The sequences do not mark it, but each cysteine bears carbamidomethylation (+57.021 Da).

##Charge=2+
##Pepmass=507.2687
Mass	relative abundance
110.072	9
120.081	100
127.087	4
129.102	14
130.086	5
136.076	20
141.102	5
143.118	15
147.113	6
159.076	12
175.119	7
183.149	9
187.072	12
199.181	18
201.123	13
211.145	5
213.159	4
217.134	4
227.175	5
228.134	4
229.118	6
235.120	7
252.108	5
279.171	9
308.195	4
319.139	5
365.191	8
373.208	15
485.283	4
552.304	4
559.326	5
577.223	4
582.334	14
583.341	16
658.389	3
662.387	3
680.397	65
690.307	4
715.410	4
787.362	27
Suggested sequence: DAFPPLPEK
ID confidence: almost certain, 99%
Elemental formula: C48H72N10O14 | Theoretical neutral mass: 1012.5229 Da | Mass error: -0.1 ppm | Matched intensity: 55% | Bond coverage: 5 of 8
Identified fragments:
120.081  immonium F
129.102  y1-H2O
130.086  y1-NH3
147.113  y1
159.076  a2
183.149  PL-CO internal
187.072  b2
211.145  PL internal
308.195  PPL internal
373.208  y3
583.341  y5
662.387  y6-H2O
680.397  y6

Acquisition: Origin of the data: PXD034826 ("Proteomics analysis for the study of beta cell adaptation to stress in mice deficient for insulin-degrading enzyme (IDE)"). Sample species: Mus musculus. Digestion was done with trypsin. Instrument: timsTOF. Peaks come from MaxQuant's processed lists, in which most multiply charged fragments are given as 1+.